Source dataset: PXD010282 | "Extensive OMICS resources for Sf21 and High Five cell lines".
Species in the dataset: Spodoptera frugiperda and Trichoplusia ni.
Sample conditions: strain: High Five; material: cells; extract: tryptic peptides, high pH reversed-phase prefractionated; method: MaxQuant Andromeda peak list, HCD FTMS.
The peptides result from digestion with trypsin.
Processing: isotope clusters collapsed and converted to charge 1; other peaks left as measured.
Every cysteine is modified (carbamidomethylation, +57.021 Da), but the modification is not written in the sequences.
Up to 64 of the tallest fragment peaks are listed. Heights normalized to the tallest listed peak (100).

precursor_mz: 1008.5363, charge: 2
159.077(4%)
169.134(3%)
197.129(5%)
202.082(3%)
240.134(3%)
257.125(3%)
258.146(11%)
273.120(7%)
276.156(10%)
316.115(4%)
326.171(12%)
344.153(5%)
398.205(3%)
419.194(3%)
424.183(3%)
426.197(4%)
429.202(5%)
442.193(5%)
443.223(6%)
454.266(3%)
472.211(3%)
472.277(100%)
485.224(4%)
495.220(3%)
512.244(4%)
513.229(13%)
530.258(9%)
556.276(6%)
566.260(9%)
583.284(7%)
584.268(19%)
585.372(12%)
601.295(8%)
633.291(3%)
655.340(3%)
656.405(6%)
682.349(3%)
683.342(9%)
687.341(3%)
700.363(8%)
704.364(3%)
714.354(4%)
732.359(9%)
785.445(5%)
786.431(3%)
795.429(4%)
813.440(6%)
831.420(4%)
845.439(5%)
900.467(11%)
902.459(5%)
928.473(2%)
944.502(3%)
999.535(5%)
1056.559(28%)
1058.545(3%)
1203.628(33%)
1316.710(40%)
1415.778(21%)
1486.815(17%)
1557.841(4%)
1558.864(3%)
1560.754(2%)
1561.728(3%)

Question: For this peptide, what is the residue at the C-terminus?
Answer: Lysine (K).

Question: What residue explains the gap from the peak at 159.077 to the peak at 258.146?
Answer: The gap amounts to 99.069; the matching residue is valine (V) at residue mass 99.068.

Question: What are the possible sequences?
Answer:
#1 TGVSNAAVLFGVDEALPVEK: confident

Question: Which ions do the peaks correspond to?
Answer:
472.277: y(4)
1316.710: y(12)
1203.628: y(11)
1056.559: y(10)
1415.778: y(13)
584.268: b(7)-17
1486.815: y(14)
513.229: b(6)-17
326.171: internal PVE
258.146: b(3)
900.467: y(8)
276.156: y(2)
530.258: b(6)
683.342: b(8)-17
601.295: b(7)
700.363: b(8)
273.120: internal SNA
583.284: b(7)-18
813.440: b(9)
999.535: y(9)
785.445: y(7)
442.193: b(5)-17
197.129: internal PV
795.429: b(9)-18
512.244: b(6)-18
316.115: internal DEA
159.077: b(2)
1557.841: y(15)
257.125: internal NAA
240.134: b(3)-18
682.349: b(8)-18
202.082: internal SN
169.134: internal PV-28
454.266: y(4)-18
419.194: internal FGVD

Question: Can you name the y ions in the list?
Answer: y2, y4, y7, y8, y9, y10, y11, y12, y13, y14 and y15.

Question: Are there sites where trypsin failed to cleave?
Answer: The peptide contains none.

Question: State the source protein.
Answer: Xaa-Pro aminopeptidase 3 (LOC113494580, A0A7E5VKQ5, Trichoplusia ni), residues 169 to 188.